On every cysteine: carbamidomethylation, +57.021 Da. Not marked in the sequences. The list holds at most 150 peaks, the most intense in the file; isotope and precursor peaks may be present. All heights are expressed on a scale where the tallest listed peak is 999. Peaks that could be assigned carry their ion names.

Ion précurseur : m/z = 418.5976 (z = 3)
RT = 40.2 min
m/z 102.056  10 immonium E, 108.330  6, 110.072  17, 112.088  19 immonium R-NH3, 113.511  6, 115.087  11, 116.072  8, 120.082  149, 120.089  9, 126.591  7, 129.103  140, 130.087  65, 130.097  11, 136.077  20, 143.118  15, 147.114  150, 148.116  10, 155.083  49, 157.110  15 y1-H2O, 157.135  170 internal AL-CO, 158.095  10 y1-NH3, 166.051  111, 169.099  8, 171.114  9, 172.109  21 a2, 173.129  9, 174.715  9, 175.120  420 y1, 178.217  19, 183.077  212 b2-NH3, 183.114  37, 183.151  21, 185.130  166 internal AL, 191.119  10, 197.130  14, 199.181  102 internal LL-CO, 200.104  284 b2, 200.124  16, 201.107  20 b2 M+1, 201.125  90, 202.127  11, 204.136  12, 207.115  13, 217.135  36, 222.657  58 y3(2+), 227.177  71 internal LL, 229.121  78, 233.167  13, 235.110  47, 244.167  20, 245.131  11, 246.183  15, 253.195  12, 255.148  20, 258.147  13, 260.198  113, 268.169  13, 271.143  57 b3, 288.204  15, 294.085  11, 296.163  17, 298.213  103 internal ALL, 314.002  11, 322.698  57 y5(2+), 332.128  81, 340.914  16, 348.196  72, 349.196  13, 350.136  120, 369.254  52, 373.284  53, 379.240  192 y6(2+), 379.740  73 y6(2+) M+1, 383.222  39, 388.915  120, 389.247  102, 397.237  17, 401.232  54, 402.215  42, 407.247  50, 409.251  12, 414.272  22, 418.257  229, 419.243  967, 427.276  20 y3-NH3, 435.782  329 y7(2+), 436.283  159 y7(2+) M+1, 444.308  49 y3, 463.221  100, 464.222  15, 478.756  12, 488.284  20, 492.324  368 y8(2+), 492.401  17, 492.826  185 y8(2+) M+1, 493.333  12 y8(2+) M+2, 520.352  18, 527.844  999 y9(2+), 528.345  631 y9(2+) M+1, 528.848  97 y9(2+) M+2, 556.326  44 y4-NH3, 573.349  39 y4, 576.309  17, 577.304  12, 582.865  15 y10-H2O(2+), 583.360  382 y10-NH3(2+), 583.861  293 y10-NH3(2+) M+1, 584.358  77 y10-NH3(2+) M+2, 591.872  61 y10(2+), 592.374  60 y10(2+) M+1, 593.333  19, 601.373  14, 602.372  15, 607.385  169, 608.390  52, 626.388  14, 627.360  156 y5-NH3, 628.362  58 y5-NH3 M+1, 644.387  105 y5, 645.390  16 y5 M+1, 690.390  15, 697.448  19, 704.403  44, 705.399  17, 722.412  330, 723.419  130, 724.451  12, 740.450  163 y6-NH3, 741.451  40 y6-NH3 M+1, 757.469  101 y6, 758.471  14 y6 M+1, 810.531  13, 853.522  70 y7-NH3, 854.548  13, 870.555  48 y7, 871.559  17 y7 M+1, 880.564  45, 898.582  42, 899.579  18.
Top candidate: AQALLLAELRR [0.99]
PTMs: none; Calculated mass: 1252.7616 Da; Precursor error: +7.5 ppm; Cleavages seen: 9 of 10; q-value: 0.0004; Measured neutral mass: 1252.771 Da; Order not shown by the fragments: L9-R10

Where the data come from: Setup: Orbitrap Fusion ETD, HCD. Origin: chemical peptide synthesis.